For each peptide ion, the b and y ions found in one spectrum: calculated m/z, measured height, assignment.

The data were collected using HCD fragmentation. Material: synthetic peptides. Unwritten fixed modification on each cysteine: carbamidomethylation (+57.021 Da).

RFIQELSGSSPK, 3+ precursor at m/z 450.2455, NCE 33
```
(147.113 150) [y1]
(244.166 590) [y2]
(273.163 70) [b4²⁺]
(281.645 50) [y6²⁺]
(304.177 150) [b2]
(331.198 140) [y3]
(337.685 20) [b5²⁺]
(338.187 10) [y7²⁺]
(417.261 490) [b3]
(418.230 40) [y4]
(437.743 20) [b7²⁺]
(475.251 320) [y5]
(545.319 430) [b4]
(562.283 1000) [y6]
(674.362 940) [b5]
(675.367 450) [y7]
(787.446 60) [b6]
(804.410 60) [y8]
```

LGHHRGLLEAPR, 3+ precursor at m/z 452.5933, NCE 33
```
(171.113 20) [b2]
(175.119 60) [y1]
(272.172 50) [y2]
(301.169 40) [b5²⁺]
(308.172 70) [b3]
(329.680 50) [b6²⁺]
(343.209 150) [y3]
(386.222 70) [b7²⁺]
(442.764 20) [b8²⁺]
(456.275 150) [y8²⁺]
(472.251 180) [y4]
(507.286 60) [b9²⁺]
(524.804 1000) [y9²⁺]
(542.804 20) [b10²⁺]
(585.336 120) [y5]
(593.334 190) [y10²⁺]
(621.844 470) [y11²⁺]
(658.353 20) [b6]
(698.420 20) [y6]
(755.441 80) [y7]
(771.437 30) [b7]
```

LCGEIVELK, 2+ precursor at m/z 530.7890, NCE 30
```
(147.113 240) [y1]
(260.197 220) [y2]
(274.122 300) [b2]
(331.143 20) [b3]
(389.239 140) [y3]
(460.186 100) [b4]
(474.247 340) [y8²⁺]
(488.308 170) [y4]
(601.392 130) [y5]
(730.435 50) [y6]
(787.456 1000) [y7]
(801.381 20) [b7]
(947.487 440) [y8]
```

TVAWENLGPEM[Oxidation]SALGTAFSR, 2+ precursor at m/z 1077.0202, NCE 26
```
(175.119 60) [y1]
(201.123 60) [b2]
(262.151 140) [y2]
(272.160 100) [b3]
(409.219 160) [y3]
(458.240 100) [b4]
(480.257 160) [y4]
(581.304 80) [y5]
(587.282 140) [b5]
(638.326 380) [y6]
(670.319 20) [y13²⁺]
(701.325 100) [b6]
(751.410 160) [y7]
(783.883 60) [y15²⁺]
(814.409 380) [b7]
(822.447 60) [y8]
(848.404 60) [y16²⁺]
(871.431 100) [b8]
(909.479 140) [y9]
(941.444 260) [y17²⁺]
(976.962 220) [y18²⁺]
(1056.514 80) [y10]
(1282.610 520) [y12]
(1339.631 1000) [y13]
(1452.715 120) [y14]
(1566.758 80) [y15]
```

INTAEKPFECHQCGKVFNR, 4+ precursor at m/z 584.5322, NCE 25
```
(228.134 160) [b2]
(329.182 30) [b3]
(435.869 30) [y10³⁺]
(436.230 10) [y3]
(504.756 20) [y8²⁺]
(535.299 10) [y4]
(560.257 40) [y13³⁺]
(573.285 40) [y9²⁺]
(602.956 50) [y14³⁺]
(645.970 80) [y15³⁺]
(653.301 30) [y10²⁺]
(669.649 190) [y16³⁺]
(703.332 1000) [y17³⁺]
(717.822 20) [y11²⁺]
(721.003 10) [b18³⁺]
(741.346 640) [y18³⁺]
(839.883 190) [y13²⁺]
(903.930 20) [y14²⁺]
(968.451 20) [y15²⁺]
```

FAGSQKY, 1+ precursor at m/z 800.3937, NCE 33
```
(219.113 650) [b2]
(276.134 620) [b3]
(310.176 1000) [y2]
(363.166 490) [b4]
(491.225 500) [b5]
(525.267 210) [y4]
(582.288 270) [y5]
(619.320 300) [b6]
(653.325 280) [y6]
```

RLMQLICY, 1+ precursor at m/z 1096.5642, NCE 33
```
(270.192 366) [b2]
(342.112 708) [y2]
(401.233 488) [b3]
(455.196 219) [y3]
(529.292 708) [b4]
(642.376 561) [b5]
(755.460 1000) [b6]
(915.490 732) [b7]
```